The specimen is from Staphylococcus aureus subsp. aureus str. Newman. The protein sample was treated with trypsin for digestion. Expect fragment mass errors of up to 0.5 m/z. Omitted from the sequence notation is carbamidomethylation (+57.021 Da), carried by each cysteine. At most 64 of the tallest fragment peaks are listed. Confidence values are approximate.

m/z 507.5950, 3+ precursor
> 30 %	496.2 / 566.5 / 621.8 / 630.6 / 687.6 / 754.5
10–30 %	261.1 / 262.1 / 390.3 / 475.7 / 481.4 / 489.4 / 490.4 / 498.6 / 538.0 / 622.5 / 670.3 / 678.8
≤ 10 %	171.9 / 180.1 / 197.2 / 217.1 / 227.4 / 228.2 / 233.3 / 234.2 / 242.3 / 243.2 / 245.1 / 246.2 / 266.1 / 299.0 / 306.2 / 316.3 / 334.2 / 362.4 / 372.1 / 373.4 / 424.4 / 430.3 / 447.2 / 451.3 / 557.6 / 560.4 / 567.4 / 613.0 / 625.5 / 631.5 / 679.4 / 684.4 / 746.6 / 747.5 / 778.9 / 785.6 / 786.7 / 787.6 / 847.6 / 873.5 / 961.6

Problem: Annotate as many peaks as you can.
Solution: y12^2+ = 630.6 | y11^2+ = 566.5 | y13^2+ = 687.6 | y9^2+ = 481.4 | b2 = 262.1 | b3 = 390.3 | y10^2+ = 538.0 | y8^2+ = 424.4 | b4 = 447.2 | y6^2+ = 316.3 | b2-17 = 245.1 | y7 = 746.6 | b4-17 = 430.3 | a2 = 234.2 | a3 = 362.4 | b5 = 560.4 | y7 13C = 747.5 | y8 = 847.6 | y9 = 961.6

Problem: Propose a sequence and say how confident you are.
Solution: FNQGINTDGDALKK
Reliability: confident

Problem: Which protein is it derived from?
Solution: 5-methyltetrahydrofolate-homocysteine methyltransferase (metH, A0A0H3KAS5), residues 445 to 458.